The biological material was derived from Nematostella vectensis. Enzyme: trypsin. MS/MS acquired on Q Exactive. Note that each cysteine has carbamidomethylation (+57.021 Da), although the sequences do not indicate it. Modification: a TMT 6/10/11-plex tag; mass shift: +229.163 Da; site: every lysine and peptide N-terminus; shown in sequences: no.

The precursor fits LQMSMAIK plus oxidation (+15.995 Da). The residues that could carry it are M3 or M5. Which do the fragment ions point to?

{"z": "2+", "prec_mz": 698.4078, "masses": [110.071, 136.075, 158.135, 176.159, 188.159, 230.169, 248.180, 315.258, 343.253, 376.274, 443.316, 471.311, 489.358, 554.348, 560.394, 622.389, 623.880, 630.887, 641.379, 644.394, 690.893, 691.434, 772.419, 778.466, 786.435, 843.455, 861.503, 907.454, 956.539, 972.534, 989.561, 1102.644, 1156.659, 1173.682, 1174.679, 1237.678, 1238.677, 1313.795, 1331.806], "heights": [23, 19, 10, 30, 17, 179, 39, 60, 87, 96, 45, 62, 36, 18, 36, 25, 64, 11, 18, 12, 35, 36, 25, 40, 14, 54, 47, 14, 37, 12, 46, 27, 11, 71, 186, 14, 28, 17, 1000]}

The assignment to M3 agrees with y4 at 691.434 and y5 at 778.466, while the assignment to M5 does not. The position is M3, as in LQM(+15.99)SMAIK.

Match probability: 99%
What each peak is: y1 376.274, y2 489.358, y3 560.394, y4 691.434, y5 778.466, b1 343.253, b2 471.311, b6 907.454, y6-CH4SO 861.503, y7-CH4SO 989.561, b3-CH4SO 554.348, b4-CH4SO 641.379, b5-CH4SO 772.419, b6-CH4SO 843.455, b7-CH4SO 956.539, a1 315.258, a2 443.316, whole tag 230.169